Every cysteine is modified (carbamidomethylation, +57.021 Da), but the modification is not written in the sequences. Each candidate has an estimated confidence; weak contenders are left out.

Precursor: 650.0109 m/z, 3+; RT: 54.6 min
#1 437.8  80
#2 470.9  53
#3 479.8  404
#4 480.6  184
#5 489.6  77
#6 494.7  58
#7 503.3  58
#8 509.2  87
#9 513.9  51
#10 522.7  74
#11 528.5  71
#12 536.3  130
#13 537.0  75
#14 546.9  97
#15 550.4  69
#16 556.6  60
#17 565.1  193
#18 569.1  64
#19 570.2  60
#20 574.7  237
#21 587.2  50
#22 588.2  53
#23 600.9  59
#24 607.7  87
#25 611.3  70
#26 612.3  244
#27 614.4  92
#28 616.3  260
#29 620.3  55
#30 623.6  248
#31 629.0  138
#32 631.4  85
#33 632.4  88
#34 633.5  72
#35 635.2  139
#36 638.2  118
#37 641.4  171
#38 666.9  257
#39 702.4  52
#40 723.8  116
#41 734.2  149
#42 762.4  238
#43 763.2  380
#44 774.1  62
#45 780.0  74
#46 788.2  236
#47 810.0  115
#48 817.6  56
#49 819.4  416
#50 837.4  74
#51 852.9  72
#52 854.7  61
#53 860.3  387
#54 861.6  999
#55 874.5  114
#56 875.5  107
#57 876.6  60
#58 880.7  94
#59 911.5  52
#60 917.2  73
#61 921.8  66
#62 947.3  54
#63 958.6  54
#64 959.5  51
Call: LIM(+15.99)ELTGGGRESSGLNLGK
Probability correct: 95%
Modifications: oxidation on M3
Chemical formula: C81H142N24O29S
Calculated mass: 1947.0095 Da
Mass error: +0.7 ppm
Share of listed intensity explained: 22%
Bond coverage: 4 of 18
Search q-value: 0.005
From protein: Myozenin-1 (Myoz1, Q9JK37)
Protein positions: 18-36
Order taken from the database: T6-K19
Interpreted peaks: 666.9 (y_14++), 723.8 (y_15++), 788.2 (y_16++), 861.6 (y_17++), 503.3 (b_4), 616.3 (b_5 or y_13++)

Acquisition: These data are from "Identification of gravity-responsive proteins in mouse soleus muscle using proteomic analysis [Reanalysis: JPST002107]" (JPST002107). Sample species: Mus musculus. The sample: strain: C57BL/6J; material: soleus muscle; treatment: hypergravity. Protease used: trypsin. Acquisition instrument: LTQ Orbitrap Elite. Expect fragment mass errors of up to 0.5 m/z.